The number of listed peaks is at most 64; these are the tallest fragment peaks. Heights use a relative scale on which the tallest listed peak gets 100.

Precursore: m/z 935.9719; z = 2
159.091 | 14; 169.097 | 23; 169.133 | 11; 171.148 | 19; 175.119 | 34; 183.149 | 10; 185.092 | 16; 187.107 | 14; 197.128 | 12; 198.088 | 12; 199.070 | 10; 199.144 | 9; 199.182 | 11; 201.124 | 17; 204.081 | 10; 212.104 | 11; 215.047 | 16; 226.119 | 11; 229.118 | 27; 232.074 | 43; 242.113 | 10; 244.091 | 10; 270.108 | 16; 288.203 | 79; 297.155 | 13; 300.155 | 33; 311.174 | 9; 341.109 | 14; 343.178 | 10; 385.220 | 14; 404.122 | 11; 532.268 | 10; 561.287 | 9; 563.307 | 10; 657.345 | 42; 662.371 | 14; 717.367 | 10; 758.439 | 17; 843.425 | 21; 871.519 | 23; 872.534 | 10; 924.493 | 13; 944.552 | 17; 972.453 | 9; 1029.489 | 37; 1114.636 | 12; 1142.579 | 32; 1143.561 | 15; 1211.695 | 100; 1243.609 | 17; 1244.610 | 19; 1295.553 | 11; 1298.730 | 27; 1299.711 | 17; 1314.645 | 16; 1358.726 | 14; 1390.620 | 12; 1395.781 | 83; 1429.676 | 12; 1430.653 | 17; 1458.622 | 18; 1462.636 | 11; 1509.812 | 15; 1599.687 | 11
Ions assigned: y1 +R at 175.119 | y2 +L at 288.203 | y4 +EN(+0.98) at 532.268 | y6 +LL at 758.439 | y7 +I at 871.519 | y10 +GSV at 1114.636 | y11 +P at 1211.695 | y12 +S at 1298.730 | y13 +P at 1395.781 | y14 +N at 1509.812 | b2 +AC(+57.02) at 232.074 | y3-H2O at 385.220 | a2 at 204.081 | internal SPG at 242.113 | internal C(+57.02)EN at 404.122
Call: AC(+57.02)ENPSPGSVILLEN(+0.98)LR at M+1
P(correct): 85%
Other candidates: -
Formula: C79H132N22O28S; Explained intensity: 39%; Observed mass: 1869.929 Da (M+1 peak); Residues whose order the peaks leave open: A1-C2, G8-V10, E14-N15

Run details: Enzyme: trypsin. Measured on Orbitrap Fusion Lumos.